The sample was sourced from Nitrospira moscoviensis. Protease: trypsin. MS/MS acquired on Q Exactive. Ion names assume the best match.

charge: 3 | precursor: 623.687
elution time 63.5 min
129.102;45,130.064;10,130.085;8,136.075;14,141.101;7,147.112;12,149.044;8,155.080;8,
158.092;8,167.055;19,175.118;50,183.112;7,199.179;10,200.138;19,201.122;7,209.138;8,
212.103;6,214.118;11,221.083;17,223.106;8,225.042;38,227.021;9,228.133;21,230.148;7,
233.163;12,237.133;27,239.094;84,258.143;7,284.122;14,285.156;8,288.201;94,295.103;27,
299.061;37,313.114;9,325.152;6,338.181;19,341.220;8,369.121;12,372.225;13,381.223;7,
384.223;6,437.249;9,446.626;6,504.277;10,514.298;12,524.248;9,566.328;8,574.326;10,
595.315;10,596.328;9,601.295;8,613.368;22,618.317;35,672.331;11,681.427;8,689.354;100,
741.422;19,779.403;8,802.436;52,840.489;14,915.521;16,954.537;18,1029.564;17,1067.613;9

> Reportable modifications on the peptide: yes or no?
None to report.

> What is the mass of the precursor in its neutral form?
1868.039 Da, obtained as 3 × (m/z − 1.00728).

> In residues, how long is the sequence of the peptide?
Residue count: 17.

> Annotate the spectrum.
y6 = 689.354 | y2 = 288.201 | y7 = 802.436 | y1 = 175.118 | y5 = 618.317 | b6 = 613.368 | int(NL) = 228.133 | int(NL-CO) = 200.138 | b7 = 741.422 | b9 = 954.537 | y9 = 1029.564 | y8 = 915.521 | b8 = 840.489 | b5 = 514.298 | y6-NH3 = 672.331 | int(VN) = 214.118 | y4 = 504.277 | b10 = 1067.613 | y1-NH3 = 158.092 | y5-NH3 = 601.295 | int(GNL) = 285.156 | b2 = 230.148 | int(GNLV) = 384.223

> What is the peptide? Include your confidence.
TKGNLVQVNLLANTDLR [99%]

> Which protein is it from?
Multidrug efflux system protein (NITMOv2_0022, A0A0K2G680), residues 221 to 237.